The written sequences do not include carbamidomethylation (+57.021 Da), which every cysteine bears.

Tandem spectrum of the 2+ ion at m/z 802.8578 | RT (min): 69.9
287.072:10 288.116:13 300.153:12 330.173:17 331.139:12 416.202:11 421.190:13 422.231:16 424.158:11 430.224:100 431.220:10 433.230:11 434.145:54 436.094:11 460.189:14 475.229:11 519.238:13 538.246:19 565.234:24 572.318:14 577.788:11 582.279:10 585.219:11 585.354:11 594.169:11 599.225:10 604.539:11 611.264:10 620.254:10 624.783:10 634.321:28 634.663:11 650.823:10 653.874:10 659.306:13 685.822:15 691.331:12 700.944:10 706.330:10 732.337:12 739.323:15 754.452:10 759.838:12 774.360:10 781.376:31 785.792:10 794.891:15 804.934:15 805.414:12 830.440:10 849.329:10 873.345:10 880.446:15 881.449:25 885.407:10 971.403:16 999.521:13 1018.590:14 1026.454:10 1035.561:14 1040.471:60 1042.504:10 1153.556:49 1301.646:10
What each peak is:
ion	m/z
y4	430.224
y6	634.321
y7	781.376
y8	880.446
y9	1040.471
y10	1153.556
y11++	650.823
y13++	774.360
b5	565.234
b8	971.403
y12-NH3++	685.822
b3-H2O	287.072
b4-H2O	434.145
Ranking:
1. GCSFLCVFGFPGEK (0.99)
Molecular formula: C73H105N17O20S2 | Calculated mass: 1603.7163 Da | Precursor error: -9.5 ppm | Bonds covered: 8 of 13 | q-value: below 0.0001 | Order not fixed by the main ion series: C2-S3, G9-F10, P11-K14

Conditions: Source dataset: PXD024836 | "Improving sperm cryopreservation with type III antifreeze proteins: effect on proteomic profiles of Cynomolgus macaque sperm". Sample details: organism: Macaca fascicularis; material: sperm. Protease: trypsin. The experiment used timsTOF Pro as its mass spectrometer.